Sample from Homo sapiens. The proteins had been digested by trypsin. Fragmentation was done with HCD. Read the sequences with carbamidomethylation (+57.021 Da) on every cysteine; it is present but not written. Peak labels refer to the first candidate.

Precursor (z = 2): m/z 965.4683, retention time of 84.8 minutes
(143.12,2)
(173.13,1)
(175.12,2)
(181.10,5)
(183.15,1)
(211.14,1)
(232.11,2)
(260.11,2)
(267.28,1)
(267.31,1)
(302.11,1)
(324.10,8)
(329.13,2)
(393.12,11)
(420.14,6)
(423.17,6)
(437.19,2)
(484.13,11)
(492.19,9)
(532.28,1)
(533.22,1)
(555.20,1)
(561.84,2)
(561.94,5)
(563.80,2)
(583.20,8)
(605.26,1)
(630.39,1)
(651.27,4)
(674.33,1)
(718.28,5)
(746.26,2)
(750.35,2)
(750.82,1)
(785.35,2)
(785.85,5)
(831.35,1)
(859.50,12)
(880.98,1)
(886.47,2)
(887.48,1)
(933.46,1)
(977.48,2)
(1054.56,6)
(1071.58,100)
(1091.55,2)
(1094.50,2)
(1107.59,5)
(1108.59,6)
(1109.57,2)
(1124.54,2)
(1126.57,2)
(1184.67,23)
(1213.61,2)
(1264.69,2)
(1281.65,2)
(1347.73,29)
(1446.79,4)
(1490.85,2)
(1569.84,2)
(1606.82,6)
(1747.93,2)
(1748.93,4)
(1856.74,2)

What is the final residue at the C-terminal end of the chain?
Residue: arginine (R).

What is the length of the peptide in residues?
Residue count: 17.

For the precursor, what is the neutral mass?
With 1.00728 as the proton mass, (m/z − 1.00728) × 2 = 1928.922 Da.

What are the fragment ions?
175.12: y1 +R, 630.39: y6, 859.50: y9 +GTA, 1071.58: y11 +PD, 1184.67: y12 +L, 1347.73: y13 +Y, 1446.79: y14 +V, 1606.82: y15 +C, 324.10: b2 +YC, 484.13: b3 +C, 583.20: b4 +V, 746.26: b5 +Y, 1054.56: y11-NH3, 555.20: a4, 183.15: internal LP-CO, 211.14: internal LP, 232.11: internal CV-CO, 260.11: internal CV, 420.14: internal CCV, 423.17: internal CVY

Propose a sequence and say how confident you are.
1) YCCVYLPDGTASLALAR - 0.99